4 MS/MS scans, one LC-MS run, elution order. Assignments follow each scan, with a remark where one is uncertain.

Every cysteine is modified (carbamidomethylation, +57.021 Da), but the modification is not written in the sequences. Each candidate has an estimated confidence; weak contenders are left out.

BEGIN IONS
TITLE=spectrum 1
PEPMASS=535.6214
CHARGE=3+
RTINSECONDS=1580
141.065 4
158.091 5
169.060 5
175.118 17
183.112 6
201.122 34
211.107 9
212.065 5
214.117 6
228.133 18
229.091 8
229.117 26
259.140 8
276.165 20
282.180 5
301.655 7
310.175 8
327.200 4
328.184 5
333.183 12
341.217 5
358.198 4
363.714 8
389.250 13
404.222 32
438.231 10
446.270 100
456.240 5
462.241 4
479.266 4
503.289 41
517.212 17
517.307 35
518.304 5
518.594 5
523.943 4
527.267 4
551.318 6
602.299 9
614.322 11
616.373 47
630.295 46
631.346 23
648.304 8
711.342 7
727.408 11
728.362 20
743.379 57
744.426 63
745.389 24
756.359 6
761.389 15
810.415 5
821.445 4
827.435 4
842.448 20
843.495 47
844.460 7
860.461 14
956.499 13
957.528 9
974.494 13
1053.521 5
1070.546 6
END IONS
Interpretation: no peptide assigned
Precursor neutral mass: 1603.842 Da

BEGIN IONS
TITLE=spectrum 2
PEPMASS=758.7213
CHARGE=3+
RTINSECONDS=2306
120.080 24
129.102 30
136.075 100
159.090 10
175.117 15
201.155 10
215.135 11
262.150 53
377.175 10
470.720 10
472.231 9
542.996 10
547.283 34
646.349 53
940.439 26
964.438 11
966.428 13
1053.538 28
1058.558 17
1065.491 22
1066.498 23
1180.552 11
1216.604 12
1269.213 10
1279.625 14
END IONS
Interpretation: LFVEHGQEIYNGQIVGLN(deam)SR
Confidence: 90%
Intensity explained: 66% | Precursor neutral mass: 2273.142 Da | Stretches of unproven order: L1-E8, N11-I14, G16-L17
Annotation:
m/z 175.117: y1 +R
m/z 262.150: y2 +S
m/z 377.175: y3 +N(deam)
m/z 547.283: y5 +GL
m/z 646.349: y6 +V
m/z 1058.558: y10
m/z 940.439: b8
m/z 1053.538: b9 +I
m/z 1216.604: b10 +Y
m/z 120.080: Imm-F
m/z 136.075: Imm-Y

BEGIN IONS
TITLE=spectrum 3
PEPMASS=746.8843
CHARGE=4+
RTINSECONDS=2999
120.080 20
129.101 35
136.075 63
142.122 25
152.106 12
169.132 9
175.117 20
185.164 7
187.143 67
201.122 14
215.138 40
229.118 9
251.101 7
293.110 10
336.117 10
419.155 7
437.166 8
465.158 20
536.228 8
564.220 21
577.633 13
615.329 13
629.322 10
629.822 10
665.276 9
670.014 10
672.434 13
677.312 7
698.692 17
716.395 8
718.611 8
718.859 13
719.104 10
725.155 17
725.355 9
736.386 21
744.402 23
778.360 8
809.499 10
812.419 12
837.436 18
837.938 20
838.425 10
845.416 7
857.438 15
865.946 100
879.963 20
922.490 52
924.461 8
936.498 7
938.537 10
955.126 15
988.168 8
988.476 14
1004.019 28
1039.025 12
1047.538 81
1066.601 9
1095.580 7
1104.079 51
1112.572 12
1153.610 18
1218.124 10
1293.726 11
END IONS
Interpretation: LTN(deam)GYEVISYIGGEGHNLQEHSVVLVR
Confidence: 95%
Intensity explained: 72% | Precursor neutral mass: 2983.508 Da | Stretches of unproven order: N3-Y5, G13-E14, G15-H16, N17-L18, S22-V26
Annotation:
m/z 175.117: y1 +R
m/z 672.434: y6
m/z 809.499: y7 +H
m/z 938.537: y8 +E
m/z 1066.601: y9 +Q
m/z 1293.726: y11 +NL
m/z 744.402: y13^2+ +GH
m/z 837.436: y15^2+ +GE
m/z 865.946: y16^2+ +G
m/z 577.633: y16^3+
m/z 922.490: y17^2+ +I
m/z 615.329: y17^3+
m/z 1004.019: y18^2+ +Y
m/z 1047.538: y19^2+ +S
m/z 698.692: y19^3+
m/z 1104.079: y20^2+ +I
m/z 736.386: y20^3+
m/z 1153.610: y21^2+ +V
m/z 1218.124: y22^2+ +E
m/z 812.419: y22^3+
m/z 718.611: y26^4+
m/z 215.138: b2 +LT
m/z 778.360: b7
m/z 857.438: y16-NH3^2+
m/z 1039.025: y19-NH3^2+
m/z 187.143: a2
m/z 201.122: internal IS
m/z 229.118: internal EV
m/z 251.101: internal SY
m/z 293.110: internal YE
m/z 336.117: internal N(deam)GY
m/z 437.166: internal TN(deam)GY
m/z 465.158: internal N(deam)GYE
m/z 136.075: Imm-Y
m/z 718.859: y26^4+ M+1
m/z 719.104: y26^4+ M+2
m/z 837.938: y15^2+ M+1

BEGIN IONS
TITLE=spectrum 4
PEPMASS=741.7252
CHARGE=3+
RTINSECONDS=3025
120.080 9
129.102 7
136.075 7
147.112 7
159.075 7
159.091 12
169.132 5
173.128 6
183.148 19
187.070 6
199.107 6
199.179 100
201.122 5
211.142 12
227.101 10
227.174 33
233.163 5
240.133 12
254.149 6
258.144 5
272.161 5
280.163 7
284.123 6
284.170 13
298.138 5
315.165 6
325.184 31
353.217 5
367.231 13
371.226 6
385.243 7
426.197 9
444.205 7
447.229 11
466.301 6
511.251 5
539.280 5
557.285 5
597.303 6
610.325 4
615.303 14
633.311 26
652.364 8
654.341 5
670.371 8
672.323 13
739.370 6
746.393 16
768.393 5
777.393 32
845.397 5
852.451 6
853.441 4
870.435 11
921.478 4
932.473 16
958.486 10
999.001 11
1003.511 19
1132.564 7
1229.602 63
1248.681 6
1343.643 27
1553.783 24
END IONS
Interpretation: IIGSVGE(me)PINPEAWIWYHK
Confidence: 30%
Precursor neutral mass: 2222.154 Da
Annotation:
m/z 147.112: y1 +K
m/z 284.170: y2 +H
m/z 447.229: y3 +Y
m/z 633.311: y4 +W
m/z 746.393: y5 +I
m/z 932.473: y6 +W
m/z 1003.511: y7 +A
m/z 1229.602: y9 +PE
m/z 615.303: y9^2+
m/z 1343.643: y10 +N
m/z 672.323: y10^2+
m/z 1553.783: y12 +PI
m/z 777.393: y12^2+
m/z 999.001: y17^2+
m/z 227.174: b2 +II
m/z 371.226: b4 +GS
m/z 670.371: b7 +VGE(me)
m/z 129.102: y1-H2O
m/z 768.393: y12-H2O^2+
m/z 353.217: b4-H2O
m/z 652.364: b7-H2O
m/z 199.179: a2
m/z 183.148: internal PI-CO
m/z 199.107: internal PE-CO
m/z 211.142: internal PI
m/z 227.101: internal PE
m/z 240.133: internal IGS-H2O
m/z 258.144: internal IGS
m/z 298.138: internal GE(me)P
m/z 325.184: internal PIN
m/z 557.285: internal AWIW
m/z 597.303: internal PEAWI
m/z 136.075: Imm-Y
m/z 159.091: Imm-W

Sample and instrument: Digestion of the proteins employed trypsin. Precursors were fragmented using HCD; instrument: Orbitrap Exploris 480.